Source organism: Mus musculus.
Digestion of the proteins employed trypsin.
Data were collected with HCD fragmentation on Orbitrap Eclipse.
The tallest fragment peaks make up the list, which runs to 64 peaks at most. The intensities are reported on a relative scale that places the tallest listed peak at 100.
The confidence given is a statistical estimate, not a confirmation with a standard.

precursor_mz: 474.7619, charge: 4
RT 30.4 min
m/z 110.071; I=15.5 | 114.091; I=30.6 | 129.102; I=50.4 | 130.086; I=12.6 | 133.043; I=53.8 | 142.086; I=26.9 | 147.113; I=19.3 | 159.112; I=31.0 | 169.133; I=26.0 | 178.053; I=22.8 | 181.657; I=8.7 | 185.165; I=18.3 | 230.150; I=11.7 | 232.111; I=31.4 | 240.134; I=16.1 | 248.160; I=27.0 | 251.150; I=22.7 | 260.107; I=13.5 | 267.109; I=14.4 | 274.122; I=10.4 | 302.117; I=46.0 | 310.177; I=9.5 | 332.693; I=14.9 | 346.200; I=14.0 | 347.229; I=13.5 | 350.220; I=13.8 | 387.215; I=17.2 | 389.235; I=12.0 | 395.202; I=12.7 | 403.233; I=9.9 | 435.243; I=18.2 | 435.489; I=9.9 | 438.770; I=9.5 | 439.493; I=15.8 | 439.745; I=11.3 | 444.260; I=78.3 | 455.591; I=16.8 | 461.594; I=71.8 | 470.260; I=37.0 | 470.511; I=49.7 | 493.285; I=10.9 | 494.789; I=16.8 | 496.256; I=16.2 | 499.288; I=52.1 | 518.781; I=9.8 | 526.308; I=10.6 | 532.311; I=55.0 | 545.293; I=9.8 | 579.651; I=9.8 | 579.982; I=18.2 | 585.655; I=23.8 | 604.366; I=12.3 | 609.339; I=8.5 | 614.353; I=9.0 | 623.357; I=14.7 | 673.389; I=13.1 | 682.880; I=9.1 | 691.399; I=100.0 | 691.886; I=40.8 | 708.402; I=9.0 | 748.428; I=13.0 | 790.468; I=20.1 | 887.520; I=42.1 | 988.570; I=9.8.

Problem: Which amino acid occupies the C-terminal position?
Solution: Lysine, i.e. K.

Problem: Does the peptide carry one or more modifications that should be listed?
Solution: Yes, list formylation on the N-terminus and carbamidomethylation on C2.

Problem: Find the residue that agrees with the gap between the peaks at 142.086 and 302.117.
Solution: That is a gap of 160.031, so it matches cysteine (C) with carbamidomethylation (residue mass 160.031).

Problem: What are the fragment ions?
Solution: 110.071 immonium H; 114.091 a1; 129.102 y1-H2O; 130.086 y1-NH3; 133.043 immonium C(cam); 142.086 b1; 147.113 y1; 159.112 y4^3; 230.150 y2-H2O; 232.111 internal-C[+57.0215]V-CO; 248.160 y2; 251.150 internal-LH; 260.107 internal-C[+57.0215]V; 267.109 internal-HE; 274.122 a2; 302.117 b2; 346.200 y6^2; 347.229 y3; 350.220 internal-VLH; 395.202 internal-HEK; 439.493 y15^4; 439.745 y15^4 isotope; 444.260 y8^2; 461.594 y12^3; 470.260 p-H2O^4; 470.511 p-NH3^4; 494.789 y9^2; 496.256 b4-H2O; 499.288 y13^3; 532.311 y14^3; 585.655 y15^3; 604.366 y5; 614.353 y11-H2O^2; 623.357 y11^2; 673.389 y6-H2O; 682.880 y12-H2O^2; 691.399 y6; 691.886 y12^2; 748.428 y13^2; 790.468 y7; 887.520 y8; 988.570 y9

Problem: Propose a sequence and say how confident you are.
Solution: [+27.9949]-LC[+57.0215]VLHEKTPVSEKVTK, probability 0.85